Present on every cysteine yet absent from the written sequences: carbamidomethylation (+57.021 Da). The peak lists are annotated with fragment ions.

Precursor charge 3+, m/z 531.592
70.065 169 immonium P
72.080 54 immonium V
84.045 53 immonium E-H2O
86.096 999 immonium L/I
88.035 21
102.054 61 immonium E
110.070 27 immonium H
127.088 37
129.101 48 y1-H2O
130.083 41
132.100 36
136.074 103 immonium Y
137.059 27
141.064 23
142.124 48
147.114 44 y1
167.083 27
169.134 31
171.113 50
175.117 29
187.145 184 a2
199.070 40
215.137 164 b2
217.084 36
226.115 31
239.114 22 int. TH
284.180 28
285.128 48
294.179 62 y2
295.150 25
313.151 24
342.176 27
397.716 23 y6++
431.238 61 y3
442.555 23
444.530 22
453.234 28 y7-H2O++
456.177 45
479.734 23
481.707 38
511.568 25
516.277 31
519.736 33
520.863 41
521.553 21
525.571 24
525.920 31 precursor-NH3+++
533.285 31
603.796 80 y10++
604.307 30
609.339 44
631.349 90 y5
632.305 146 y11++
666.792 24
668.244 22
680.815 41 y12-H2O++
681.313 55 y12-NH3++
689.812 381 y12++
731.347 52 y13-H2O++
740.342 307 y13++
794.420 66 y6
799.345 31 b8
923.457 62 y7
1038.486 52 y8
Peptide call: ITDGPADEYVTHFK
Confidence: 0.99
Modifications: none; Elemental formula: C72H105N17O24; Calculated monoisotopic mass: 1591.7518 Da; Matched intensity: 76%; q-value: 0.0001; From protein: (2Fe-2S)-binding protein (fdx, I3R5R2); Residues: 148-161; Precursor neutral mass: 1591.754 Da

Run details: Sample: Haloferax mediterranei ATCC 33500. Sample conditions: strain: R-4 (ATCC 33500); material: membrane fraction (detergent micelles); genotype: wild type; treatment: anaerobic with 50 mM nitrate (denitrifying); time: 6 days anaerobic incubation; medium: 20% salt water with 0.5% yeast extract; extract: Triton X-100 solubilised membrane proteins; method: reversed-phase peptide LC, positive ESI QTOF, Auto MS/MS. The digesting enzyme was trypsin. Frag. method: CID.